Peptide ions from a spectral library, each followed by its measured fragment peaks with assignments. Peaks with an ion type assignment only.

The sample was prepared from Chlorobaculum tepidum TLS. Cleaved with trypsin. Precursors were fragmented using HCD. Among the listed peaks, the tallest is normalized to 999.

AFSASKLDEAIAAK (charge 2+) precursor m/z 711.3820
    ion 191.118: 999 = a2+
    ion 200.139: 176 = y2-H2O+
    ion 201.123: 97 = y2-NH3+
    ion 218.150: 629 = y2+
    ion 219.113: 475 = b2+
    ion 288.135: 367 = b3-H2O+
    ion 289.188: 574 = y3+
    ion 306.145: 322 = b3+
    ion 316.115: 144 = internal DEA
    ion 359.172: 151 = b4-H2O+
    ion 429.199: 195 = internal LDEA
    ion 473.309: 109 = y5+
    ion 675.868: 128 = y13++
    ion 705.399: 92 = b7+
    ion 717.380: 285 = y7+
    ion 820.422: 97 = b8+
    ion 830.465: 412 = y8+
    ion 949.470: 122 = b9+
    ion 958.561: 180 = y9+
    ion 1002.495: 125 = b10-H2O+
    ion 1020.504: 372 = b10+
    ion 1045.593: 311 = y10+
    ion 1116.625: 104 = y11+
    ion 1133.591: 99 = b11+
    ion 1203.665: 319 = y12+
Match confidence: very high, 99%

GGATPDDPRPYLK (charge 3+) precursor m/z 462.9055
    ion 186.087: 203 = b3+
    ion 260.197: 96 = y2+
    ion 269.124: 97 = b4-H2O+
    ion 287.135: 96 = b4+
    ion 328.114: 572 = internal PDD
    ion 387.237: 999 = y6++
    ion 429.161: 107 = internal TPDD
    ion 514.277: 342 = internal PRPY
    ion 520.315: 66 = y4+
    ion 550.790: 431 = y9++
    ion 596.232: 138 = b7-H2O+
    ion 627.361: 400 = internal PRPYL
    ion 773.467: 908 = y6+
    ion 1003.516: 64 = y8+
Match confidence: very high, 99%

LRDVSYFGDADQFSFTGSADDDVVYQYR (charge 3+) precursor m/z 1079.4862
    ion 385.217: 333 = b3+
    ion 629.304: 727 = y4+
    ion 728.376: 663 = y5+
    ion 734.382: 503 = b6+
    ion 827.438: 306 = y6+
    ion 938.466: 327 = b8+
    ion 942.466: 432 = y7+
    ion 1053.501: 742 = b9+
    ion 1057.494: 460 = y8+
    ion 1058.493: 465 = y8+ M+1
    ion 1172.521: 834 = y9+
    ion 1239.564: 592 = b11+
    ion 1243.551: 515 = y10+
    ion 1330.590: 282 = y11+
    ion 1367.624: 340 = b12+
    ion 1368.631: 461 = b12+ M+1
    ion 1387.611: 999 = y12+
    ion 1488.662: 497 = y13+
    ion 1722.763: 334 = y15+
Match confidence: very high, 99%